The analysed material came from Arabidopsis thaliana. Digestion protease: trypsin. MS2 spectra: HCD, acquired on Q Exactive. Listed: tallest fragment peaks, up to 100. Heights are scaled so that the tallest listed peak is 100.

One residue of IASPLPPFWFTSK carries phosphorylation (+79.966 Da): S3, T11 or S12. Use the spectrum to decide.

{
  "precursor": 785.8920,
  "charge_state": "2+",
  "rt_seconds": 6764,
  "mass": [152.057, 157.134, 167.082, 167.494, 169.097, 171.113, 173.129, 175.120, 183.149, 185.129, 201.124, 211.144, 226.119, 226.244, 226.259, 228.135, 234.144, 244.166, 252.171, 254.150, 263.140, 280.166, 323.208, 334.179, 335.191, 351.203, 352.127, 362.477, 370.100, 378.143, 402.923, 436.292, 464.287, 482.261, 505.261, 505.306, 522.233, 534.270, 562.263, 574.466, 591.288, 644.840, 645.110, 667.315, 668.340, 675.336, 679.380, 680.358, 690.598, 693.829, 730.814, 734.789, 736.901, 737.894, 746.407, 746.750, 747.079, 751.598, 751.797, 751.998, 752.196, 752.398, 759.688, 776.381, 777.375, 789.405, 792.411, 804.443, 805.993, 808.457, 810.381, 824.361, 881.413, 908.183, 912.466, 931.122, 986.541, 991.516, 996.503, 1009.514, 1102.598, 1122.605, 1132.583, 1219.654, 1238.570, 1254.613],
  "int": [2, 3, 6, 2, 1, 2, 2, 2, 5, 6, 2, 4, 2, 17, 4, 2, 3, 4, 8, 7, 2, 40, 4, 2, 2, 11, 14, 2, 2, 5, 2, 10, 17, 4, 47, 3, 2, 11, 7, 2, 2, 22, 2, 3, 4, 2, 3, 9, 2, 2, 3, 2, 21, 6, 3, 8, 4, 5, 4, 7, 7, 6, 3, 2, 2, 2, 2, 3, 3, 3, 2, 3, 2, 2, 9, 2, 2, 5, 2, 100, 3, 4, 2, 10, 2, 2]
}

For b3 at 352.127, y8^2 at 505.261 and y8 at 1009.514, S3 gives a match and placement on T11 gives none. ion(s): b3 at 352.127, y8^2 at 505.261 and y8 at 1009.514 | fits: S3 | does not fit: S12. S3 is the site: IAS(ph)PLPPFWFTSK.

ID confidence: very strong
Fragment annotation: [(157.134, "a2"), (183.149, "internal PL-CO"), (185.129, "b2"), (211.144, "internal PL"), (234.144, "y2"), (254.150, "b3-H3PO4"), (335.191, "y3"), (351.203, "b4-H3PO4"), (352.127, "b3"), (378.143, "internal S(ph)PL"), (464.287, "b5-H3PO4"), (482.261, "y4"), (505.261, "y8^2"), (522.233, "internal WFTS"), (534.270, "a5"), (562.263, "b5"), (644.840, "y11-H3PO4^2"), (668.340, "y5"), (680.358, "y12-H3PO4^2"), (693.829, "y11^2"), (736.901, "precursor-H3PO4^2"), (776.381, "internal PPFWFT"), (777.375, "precursor-NH3^2"), (912.466, "y7"), (1009.514, "y8"), (1122.605, "y9"), (1219.654, "y10")]